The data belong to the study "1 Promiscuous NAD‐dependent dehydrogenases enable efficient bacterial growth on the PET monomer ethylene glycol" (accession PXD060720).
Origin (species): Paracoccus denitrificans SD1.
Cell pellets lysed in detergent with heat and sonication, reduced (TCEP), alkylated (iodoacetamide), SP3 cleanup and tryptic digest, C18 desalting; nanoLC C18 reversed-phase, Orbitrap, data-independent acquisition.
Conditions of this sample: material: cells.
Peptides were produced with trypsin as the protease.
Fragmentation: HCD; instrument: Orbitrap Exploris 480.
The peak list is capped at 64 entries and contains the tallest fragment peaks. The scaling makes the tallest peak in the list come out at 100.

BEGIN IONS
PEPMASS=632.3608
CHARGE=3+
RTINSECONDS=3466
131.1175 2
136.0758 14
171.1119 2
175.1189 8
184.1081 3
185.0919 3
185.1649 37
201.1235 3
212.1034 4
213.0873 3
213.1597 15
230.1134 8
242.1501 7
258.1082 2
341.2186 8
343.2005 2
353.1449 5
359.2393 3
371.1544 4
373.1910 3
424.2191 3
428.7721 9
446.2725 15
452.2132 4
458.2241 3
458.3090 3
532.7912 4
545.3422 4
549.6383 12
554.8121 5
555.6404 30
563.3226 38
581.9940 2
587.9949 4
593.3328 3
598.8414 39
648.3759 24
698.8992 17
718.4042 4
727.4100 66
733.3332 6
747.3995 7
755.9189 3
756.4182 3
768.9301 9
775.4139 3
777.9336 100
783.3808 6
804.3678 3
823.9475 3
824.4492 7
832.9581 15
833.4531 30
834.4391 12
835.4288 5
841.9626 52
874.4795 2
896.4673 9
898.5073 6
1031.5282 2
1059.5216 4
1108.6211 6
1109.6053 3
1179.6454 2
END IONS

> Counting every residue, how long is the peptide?
18 residues in total.

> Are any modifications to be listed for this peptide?
No, there is none to report.

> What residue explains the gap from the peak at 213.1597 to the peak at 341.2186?
The spacing of 128.0589 matches glutamine (Q), whose residue mass is 128.0586.

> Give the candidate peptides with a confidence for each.
VLQTGTVAPGDRLELIGR (99%)

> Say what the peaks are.
171.1119: internal VA; 175.1189: y1+; 185.1649: a2+; 201.1235: internal TV; 212.1034: internal QT-H2O; 213.1597: b2+; 230.1134: internal QT; 242.1501: internal LQ; 341.2186: b3+; 343.2005: internal LQT; 428.7721: y7++; 458.3090: y4+; 554.8121: y10-NH3++; 563.3226: y10++; 598.8414: y11++; 648.3759: y12++; 698.8992: y13++; 718.4042: y14-H2O++; 727.4100: y14++; 768.9301: y15-H2O++; 777.9336: y15++; 832.9581: y16-H2O++; 833.4531: y16-NH3++; 841.9626: y16++; 898.5073: y17++; 1108.6211: y10-NH3+; 1179.6454: y11-NH3+